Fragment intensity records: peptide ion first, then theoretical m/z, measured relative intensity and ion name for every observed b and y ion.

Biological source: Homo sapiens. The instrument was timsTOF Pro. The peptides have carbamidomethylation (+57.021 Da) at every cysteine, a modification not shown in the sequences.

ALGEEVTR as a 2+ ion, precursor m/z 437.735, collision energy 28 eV
242.150 24 b3
371.193 48 b4
375.235 32 y3
504.278 25 y4
599.304 14 b6
633.320 100 y5
690.342 23 y6

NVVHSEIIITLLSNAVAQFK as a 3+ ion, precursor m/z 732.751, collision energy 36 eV
389.216 9 y7++
422.240 27 y3
446.748 100 b8++
493.277 48 y4
537.278 42 b5
553.814 61 b10++
592.345 35 y5
610.356 63 b11++
663.382 48 y6
666.321 50 b6
777.425 74 y7
779.405 52 b7
802.954 76 b15++
864.457 81 y8
892.489 60 b8
977.541 46 y9
1005.573 37 b9
1090.625 20 y10
1106.620 61 b10
1191.673 58 y11

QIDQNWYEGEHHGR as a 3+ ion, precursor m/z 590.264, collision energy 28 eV
492.718 98 y8++
506.258 54 y4
585.757 39 y9++
635.301 91 y5
642.779 80 y10++
692.322 100 y6
706.808 71 y11++
821.365 50 y7
984.428 59 y8

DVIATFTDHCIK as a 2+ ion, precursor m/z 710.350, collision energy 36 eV
328.187 60 b3
399.224 52 b4
500.271 55 b5
557.286 34 y4
773.361 59 y6
920.429 33 y7
1021.477 80 y8
1092.514 100 y9

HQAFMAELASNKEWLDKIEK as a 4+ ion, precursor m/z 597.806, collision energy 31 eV
266.125 23 b2
276.155 46 y2
337.162 33 b3
408.179 31 b7++
484.230 36 b4
517.334 17 y4
594.835 37 y9++
615.271 66 b5
632.361 29 y5
651.856 22 y10++
686.308 100 b6
695.372 41 y11++
730.891 29 y12++
745.445 32 y6
787.433 28 y13++
815.350 74 b7
887.473 42 y15++
928.435 25 b8
931.525 37 y7
999.472 35 b9
1060.567 38 y8
1188.662 18 y9

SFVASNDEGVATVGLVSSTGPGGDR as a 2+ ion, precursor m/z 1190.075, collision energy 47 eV
334.176 100 b3
405.213 62 b4
492.245 49 b5
501.242 27 y5
558.263 27 y6
606.288 41 b6
659.311 41 y7
721.315 62 b7
746.343 56 y8
833.375 60 y9
850.358 47 b8
932.443 42 y10
1006.448 60 b10
1077.485 24 b11
1102.549 52 y12
1178.532 11 b12
1201.617 25 y13
1277.601 34 b13
1302.665 26 y14
1373.702 5 y15
1529.792 44 y17